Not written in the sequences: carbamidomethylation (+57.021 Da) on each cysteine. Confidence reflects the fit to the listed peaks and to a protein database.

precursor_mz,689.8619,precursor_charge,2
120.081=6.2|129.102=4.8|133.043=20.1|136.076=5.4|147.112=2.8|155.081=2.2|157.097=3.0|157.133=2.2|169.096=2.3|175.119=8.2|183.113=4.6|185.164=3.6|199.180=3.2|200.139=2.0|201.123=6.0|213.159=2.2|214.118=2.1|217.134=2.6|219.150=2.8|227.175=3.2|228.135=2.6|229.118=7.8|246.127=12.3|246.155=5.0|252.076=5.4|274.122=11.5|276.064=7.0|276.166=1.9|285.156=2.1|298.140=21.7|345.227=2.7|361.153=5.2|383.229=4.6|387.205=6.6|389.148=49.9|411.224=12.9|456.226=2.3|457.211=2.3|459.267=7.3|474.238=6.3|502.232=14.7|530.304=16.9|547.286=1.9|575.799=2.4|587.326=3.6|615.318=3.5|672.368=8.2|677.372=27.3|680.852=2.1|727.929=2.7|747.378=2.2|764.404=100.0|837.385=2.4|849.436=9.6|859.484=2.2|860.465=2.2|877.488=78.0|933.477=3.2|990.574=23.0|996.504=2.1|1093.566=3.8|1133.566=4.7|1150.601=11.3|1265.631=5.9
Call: LDCLLSFANVAR
Reliability: near certain, 99%
Modified residues: only the fixed ones; Formula: C60H99N17O18S; Explained intensity: 79%; Bond coverage: 11 of 11; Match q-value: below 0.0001; Measured neutral mass: 1377.709 Da; Order not shown by the fragments: none
Annotated peaks: 120.081 = imm. F | 133.043 = imm. C(cam) | 175.119 = y1+ | 199.180 = int LL-CO | 201.123 = a2+ | 214.118 = int NV | 227.175 = int LL | 229.118 = b2+ | 246.127 = int CL-CO | 246.155 = y2+ | 274.122 = int CL | 276.064 = int DC | 285.156 = int ANV | 345.227 = y3+ | 361.153 = a3+ | 387.205 = int CLL | 389.148 = b3+ | 459.267 = y4+ | 474.238 = a4+ | 502.232 = b4+ | 530.304 = y5+ | 575.799 = y10++ | 587.326 = a5+ | 615.318 = b5+ | 677.372 = y6+ | 680.852 = precursor-H2O++ | 747.378 = y7-NH3+ | 764.404 = y7+ | 859.484 = y8-H2O+ | 860.465 = y8-NH3+ | 877.488 = y8+ | 990.574 = y9+ | 1133.566 = b10+ | 1150.601 = y10+ | 1265.631 = y11+

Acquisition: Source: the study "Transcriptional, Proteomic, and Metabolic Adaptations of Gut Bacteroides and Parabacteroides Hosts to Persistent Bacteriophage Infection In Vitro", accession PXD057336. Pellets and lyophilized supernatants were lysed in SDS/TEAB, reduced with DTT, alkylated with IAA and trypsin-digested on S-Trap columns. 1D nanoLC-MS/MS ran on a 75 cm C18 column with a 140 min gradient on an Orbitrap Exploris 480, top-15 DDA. Peptides were generated by digestion with trypsin. Acquisition details: instrument Orbitrap Exploris 480, fragmentation HCD.